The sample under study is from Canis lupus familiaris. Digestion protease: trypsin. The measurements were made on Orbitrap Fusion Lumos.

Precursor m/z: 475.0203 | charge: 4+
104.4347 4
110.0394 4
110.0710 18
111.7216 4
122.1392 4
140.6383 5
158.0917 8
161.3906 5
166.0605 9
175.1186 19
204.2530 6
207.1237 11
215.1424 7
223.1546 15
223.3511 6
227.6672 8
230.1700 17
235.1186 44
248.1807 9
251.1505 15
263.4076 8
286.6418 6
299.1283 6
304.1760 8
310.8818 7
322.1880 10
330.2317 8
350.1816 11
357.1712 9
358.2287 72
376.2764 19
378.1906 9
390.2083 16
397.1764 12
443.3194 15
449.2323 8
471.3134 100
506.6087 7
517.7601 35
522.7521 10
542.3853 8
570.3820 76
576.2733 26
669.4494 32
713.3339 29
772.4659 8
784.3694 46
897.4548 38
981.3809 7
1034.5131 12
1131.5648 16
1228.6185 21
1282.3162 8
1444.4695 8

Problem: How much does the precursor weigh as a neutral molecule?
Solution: Mass (neutral) 1896.052 Da, computed as (m/z − 1.00728) × 4.

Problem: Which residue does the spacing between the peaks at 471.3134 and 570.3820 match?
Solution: They sit 99.0686 apart, and that matches valine (V) (residue mass 99.0684).

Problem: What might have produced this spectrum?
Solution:
#1 [+229.1629]-QLVVPPHLAHGESGAR, probability 99%

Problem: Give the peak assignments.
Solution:
mz,ion
471.3134,b_2
570.3820,b_3
358.2287,b_1
784.3694,y_8
235.1186,internal PH
897.4548,y_9
517.7601,y_10++
669.4494,b_4
713.3339,y_7
576.2733,y_6
1228.6185,y_12
175.1186,y_1
110.0710,immonium H
230.1700,cleaved tag
1131.5648,y_11
390.2083,y_4
443.3194,a_2
251.1505,internal HL
223.1546,internal HL-CO
1034.5131,y_10
207.1237,internal PH-CO
322.1880,internal HLA
357.1712,y_7++
158.0917,y_1-NH3
542.3853,a_3
330.2317,a_1
449.2323,y_9++

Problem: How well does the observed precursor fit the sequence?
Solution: The error is -0.6 ppm, given a calculated m/z of 475.0206.

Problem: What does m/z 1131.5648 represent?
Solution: m/z 1131.5648 is labelled y_11, which refers to the last 11 residues (PHLAHGESGAR), charge 1+.

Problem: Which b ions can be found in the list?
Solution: b1, b2, b3 and b4.